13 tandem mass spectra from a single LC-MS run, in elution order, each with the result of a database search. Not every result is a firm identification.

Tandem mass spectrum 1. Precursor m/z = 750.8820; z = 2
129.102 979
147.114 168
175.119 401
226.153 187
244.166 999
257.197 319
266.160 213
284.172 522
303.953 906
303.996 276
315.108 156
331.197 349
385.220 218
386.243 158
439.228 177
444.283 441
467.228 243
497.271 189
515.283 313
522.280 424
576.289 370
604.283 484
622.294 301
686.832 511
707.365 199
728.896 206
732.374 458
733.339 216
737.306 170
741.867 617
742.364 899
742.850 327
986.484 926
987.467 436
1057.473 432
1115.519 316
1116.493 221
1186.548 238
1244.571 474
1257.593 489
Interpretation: KKEEPSQN[+0.9840]DISPK
Certainty: 90%
Competing matches: KKEEPSQ[+0.9840]NDISPK (5%)
PTMs: deamidation on N8
Intensity explained: 55%
Order not fixed by the main ion series: P5-D9
Matched peaks for the leading candidate: {"129.102": "y1-H2O+", "147.114": "y1+", "226.153": "y2-H2O+", "244.166": "y2+", "257.197": "b2+", "331.197": "y3+", "386.243": "b3+", "444.283": "y4+", "497.271": "b4-H2O+", "515.283": "b4+", "686.832": "y12++", "741.867": "parent-H2O++", "742.364": "parent-NH3++", "986.484": "y9+", "1057.473": "b9+", "1115.519": "y10+", "1244.571": "y11+", "1257.593": "b11+"}

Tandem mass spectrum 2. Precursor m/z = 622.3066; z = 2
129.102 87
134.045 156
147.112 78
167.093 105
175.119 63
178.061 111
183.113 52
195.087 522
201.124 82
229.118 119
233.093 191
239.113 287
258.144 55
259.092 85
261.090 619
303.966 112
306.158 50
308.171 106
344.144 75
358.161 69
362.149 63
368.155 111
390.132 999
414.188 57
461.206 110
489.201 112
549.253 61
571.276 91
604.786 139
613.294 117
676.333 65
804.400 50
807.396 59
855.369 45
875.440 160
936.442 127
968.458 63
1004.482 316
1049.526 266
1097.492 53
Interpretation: GHLENNPALEK plus a sodium ion in place of a proton (+21.982 Da), site not determined
Certainty: 90%
Competing matches: none
Matched peaks: {"129.102": "y1-H2O+", "147.112": "y1+", "167.093": "a2+", "195.087": "b2+", "258.144": "y2-H2O+", "308.171": "b3+", "344.144": "b6++", "549.253": "b10++", "613.294": "parent-H2O++", "855.369": "b8+", "936.442": "y8+", "968.458": "b9+", "1049.526": "y9+", "1097.492": "b10+"}

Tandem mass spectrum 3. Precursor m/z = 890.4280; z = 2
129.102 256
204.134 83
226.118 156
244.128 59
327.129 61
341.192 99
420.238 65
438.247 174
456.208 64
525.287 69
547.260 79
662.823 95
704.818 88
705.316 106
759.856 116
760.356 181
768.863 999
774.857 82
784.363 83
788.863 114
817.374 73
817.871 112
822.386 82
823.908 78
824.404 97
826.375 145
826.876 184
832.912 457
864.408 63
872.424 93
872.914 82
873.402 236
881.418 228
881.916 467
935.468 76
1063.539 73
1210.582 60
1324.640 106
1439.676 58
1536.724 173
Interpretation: unassigned

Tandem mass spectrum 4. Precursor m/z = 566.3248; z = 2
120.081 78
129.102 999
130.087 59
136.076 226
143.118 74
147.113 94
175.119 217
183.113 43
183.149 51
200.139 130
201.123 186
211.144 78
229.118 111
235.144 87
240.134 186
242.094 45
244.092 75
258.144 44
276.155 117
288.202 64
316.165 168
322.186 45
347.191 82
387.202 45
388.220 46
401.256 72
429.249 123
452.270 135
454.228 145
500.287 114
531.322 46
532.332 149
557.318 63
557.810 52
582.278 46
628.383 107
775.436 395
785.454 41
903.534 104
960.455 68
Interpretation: VEKPFAIAKE
Certainty: 99%
Competing matches: none
PTMs: none
Intensity explained: 40%
Order not fixed by the main ion series: V1-E2, P4-F5, A6-I7, K9-E10
Matched peaks: {"120.081": "F immonium", "201.123": "a2+", "229.118": "b2+", "258.144": "y2-H2O+", "276.155": "y2+", "316.165": "int. PFA", "347.191": "y3+", "388.220": "y7++", "429.249": "int. PFAI", "452.270": "y8++", "500.287": "int. PFAIA", "531.322": "y5+", "557.318": "parent-H2O++", "557.810": "parent-NH3++", "628.383": "int. PFAIAK", "775.436": "y7+", "785.454": "b7+", "903.534": "y8+"}

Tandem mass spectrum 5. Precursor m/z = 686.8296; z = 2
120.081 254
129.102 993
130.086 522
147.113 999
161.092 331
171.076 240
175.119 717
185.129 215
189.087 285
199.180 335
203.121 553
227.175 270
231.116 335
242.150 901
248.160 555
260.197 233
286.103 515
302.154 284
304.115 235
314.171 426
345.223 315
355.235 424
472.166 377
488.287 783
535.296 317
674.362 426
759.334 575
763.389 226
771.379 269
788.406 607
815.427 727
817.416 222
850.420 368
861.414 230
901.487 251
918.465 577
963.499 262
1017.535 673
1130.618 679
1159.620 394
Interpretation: TSDAN[-17.0265]INWNNLK
Certainty: 75%
Competing matches: none
Matched peaks: {"129.102": "y1-H2O+", "130.086": "y1-NH3+", "147.113": "y1+", "161.092": "a2+", "171.076": "b2-H2O+", "189.087": "b2+", "260.197": "y2+", "286.103": "b3-H2O+", "304.115": "b3+", "472.166": "b5+", "488.287": "y4+", "674.362": "y5+", "771.379": "y6-NH3+", "788.406": "y6+", "901.487": "y7+"}

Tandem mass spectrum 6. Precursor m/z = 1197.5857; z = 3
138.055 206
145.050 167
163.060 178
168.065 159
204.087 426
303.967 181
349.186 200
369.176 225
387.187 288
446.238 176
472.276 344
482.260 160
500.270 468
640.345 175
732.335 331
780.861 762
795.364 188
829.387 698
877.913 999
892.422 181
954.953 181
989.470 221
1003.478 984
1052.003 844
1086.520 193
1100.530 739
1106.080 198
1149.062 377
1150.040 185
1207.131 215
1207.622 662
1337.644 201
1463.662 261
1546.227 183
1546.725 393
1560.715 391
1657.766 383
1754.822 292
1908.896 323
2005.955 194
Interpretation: NYVC[+57.0215]VGRVTGRFYGEDGLPTPALTQVEAAIT[+79.9663]R
Certainty: 25%
Competing matches: LYSLSVDHFNAVLEEFPM[+15.9949]MRRAFETVAMDR (5%)
Matched peaks for the leading candidate: {"349.186": "a3+"}

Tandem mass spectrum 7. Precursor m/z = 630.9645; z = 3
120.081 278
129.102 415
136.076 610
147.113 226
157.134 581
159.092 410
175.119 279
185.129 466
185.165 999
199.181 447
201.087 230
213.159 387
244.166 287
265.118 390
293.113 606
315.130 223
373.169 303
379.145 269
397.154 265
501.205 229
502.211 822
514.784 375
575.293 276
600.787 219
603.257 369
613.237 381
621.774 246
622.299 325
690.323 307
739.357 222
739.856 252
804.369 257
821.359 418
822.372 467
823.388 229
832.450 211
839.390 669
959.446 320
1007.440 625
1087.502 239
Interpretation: IAENN[+0.9840]DLLWMDYHQK
Certainty: 45%
Competing matches: IAEN[+0.9840]NDLLWMDYHQK (40%)
Matched peaks for the leading candidate: {"129.102": "y1-H2O+", "136.076": "Y immonium", "147.113": "y1+", "157.134": "a2+", "159.092": "W immonium", "185.129": "b2+", "315.130": "int. AEN", "575.293": "y4+", "690.323": "y5+", "821.359": "y6+", "1007.440": "y7+"}

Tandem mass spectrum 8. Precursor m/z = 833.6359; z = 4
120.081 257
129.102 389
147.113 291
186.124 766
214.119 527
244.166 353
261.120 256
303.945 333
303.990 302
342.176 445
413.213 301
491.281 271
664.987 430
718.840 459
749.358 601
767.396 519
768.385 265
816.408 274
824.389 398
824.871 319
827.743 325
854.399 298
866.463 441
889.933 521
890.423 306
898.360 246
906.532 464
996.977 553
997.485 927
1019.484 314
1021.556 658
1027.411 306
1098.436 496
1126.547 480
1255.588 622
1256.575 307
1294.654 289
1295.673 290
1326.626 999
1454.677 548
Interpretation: HIDIHPENTHILDGN[+0.9840]AVDLQAEC[+57.0215]DAFEEK
Certainty: 75%
Competing matches: HIDIHPEN[+0.9840]THILDGNAVDLQAEC[+57.0215]DAFEEK (10%)
Matched peaks for the leading candidate: {"120.081": "F immonium", "129.102": "y1-H2O+", "147.113": "y1+", "664.987": "b18+++", "768.385": "b13++", "854.399": "b15++", "889.933": "b16++", "898.360": "y7+", "996.977": "b18++", "997.485": "b18++ isotope", "1027.411": "y8+", "1098.436": "y9+"}

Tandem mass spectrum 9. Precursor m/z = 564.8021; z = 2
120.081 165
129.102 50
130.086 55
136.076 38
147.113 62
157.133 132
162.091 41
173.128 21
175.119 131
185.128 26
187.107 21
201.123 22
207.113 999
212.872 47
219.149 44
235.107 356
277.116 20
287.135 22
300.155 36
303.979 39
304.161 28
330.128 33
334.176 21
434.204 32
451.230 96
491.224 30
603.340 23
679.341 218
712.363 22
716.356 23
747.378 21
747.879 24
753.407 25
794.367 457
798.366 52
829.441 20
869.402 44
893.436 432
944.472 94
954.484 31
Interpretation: AIDLFTDAIK with a sodium ion in place of a proton (+21.982 Da); the site is not settled
Certainty: 75%
Competing matches: none
Matched peaks: {"120.081": "F immonium", "129.102": "y1-H2O+", "130.086": "y1-NH3+", "147.113": "y1+", "157.133": "a2+", "185.128": "b2+", "300.155": "b3+", "716.356": "y6+", "798.366": "b7+", "829.441": "y7+", "869.402": "b8+", "944.472": "y8+"}

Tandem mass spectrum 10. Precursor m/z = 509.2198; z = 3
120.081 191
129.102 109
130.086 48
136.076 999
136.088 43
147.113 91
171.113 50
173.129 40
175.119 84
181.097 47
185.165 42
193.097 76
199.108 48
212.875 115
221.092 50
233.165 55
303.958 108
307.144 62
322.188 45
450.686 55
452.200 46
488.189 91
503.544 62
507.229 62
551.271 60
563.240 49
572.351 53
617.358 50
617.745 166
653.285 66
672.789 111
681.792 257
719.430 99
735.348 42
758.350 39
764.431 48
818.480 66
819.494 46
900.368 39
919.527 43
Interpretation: YGYEIPVDMLC[+57.0215]K + a calcium ion in place of two protons (+37.947 Da) (site open)
Certainty: 90%
Competing matches: none
Matched peaks: {"129.102": "y1-H2O+", "130.086": "y1-NH3+", "136.076": "Y immonium", "147.113": "y1+", "193.097": "a2+", "221.092": "b2+", "307.144": "y2+", "450.686": "y7++", "503.544": "parent-NH3+++", "507.229": "y8++", "551.271": "y4+", "563.240": "y9-NH3++", "653.285": "y10++", "672.789": "y11-H2O++", "681.792": "y11++", "900.368": "y7+"}

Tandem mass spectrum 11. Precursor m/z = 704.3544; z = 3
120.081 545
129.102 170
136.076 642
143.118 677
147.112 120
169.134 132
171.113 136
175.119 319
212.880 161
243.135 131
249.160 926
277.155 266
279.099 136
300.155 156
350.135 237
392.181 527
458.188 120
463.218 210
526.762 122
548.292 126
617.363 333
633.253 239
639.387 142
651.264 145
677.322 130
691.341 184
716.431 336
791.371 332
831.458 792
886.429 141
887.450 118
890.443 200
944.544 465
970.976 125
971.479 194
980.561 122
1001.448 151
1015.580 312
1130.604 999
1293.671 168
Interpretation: GIGIENIHYLN[+0.9840]DGLWHMK
Certainty: 55%
Competing matches: none
Matched peaks: {"129.102": "y1-H2O+", "136.076": "Y immonium", "143.118": "a2+", "147.112": "y1+", "171.113": "b2+", "886.429": "y7+", "970.976": "y16++", "971.479": "y16++ isotope", "1001.448": "y8+"}

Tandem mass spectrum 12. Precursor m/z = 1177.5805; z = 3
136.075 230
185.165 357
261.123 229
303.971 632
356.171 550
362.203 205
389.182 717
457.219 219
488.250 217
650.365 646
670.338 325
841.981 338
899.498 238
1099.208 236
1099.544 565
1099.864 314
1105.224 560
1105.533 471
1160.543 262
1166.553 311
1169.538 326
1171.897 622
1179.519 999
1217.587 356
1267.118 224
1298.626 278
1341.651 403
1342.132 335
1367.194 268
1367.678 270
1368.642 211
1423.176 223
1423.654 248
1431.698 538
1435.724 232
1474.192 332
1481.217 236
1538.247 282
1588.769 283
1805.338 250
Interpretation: FAHTNVESLVNEYDDN[+0.9840]GEGIILFRPSHLTNK
Certainty: 35%
Competing matches: none
Matched peaks: {"136.075": "Y immonium", "356.171": "b3+", "362.203": "y3+", "457.219": "b4+", "1171.897": "parent-NH3+++", "1341.651": "b12+"}

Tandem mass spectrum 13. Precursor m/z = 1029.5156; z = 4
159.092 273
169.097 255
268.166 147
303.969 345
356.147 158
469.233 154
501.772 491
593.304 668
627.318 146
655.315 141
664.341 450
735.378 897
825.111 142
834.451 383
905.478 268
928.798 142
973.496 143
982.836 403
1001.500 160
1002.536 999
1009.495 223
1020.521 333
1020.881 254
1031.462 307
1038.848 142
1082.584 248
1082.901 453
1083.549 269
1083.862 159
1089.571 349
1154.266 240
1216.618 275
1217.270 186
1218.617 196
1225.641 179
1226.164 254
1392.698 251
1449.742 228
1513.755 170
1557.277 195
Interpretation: none found

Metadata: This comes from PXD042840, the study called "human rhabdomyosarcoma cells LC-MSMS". Sample: Homo sapiens. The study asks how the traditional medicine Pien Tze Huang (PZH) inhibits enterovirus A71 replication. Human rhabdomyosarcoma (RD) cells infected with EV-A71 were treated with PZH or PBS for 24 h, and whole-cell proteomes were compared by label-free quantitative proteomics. Recorded for this sample: strain: RD cell line; EV-A71 strain H; material: cells; medium: DMEM with 2% FBS; treatment: EV-A71 infection + Pien Tze Huang; dose: 20 µg/mL Pien Tze Huang; MOI 0.01; time: 24 h. Proteins were cut into peptides with trypsin. These are HCD spectra acquired on Q Exactive HF.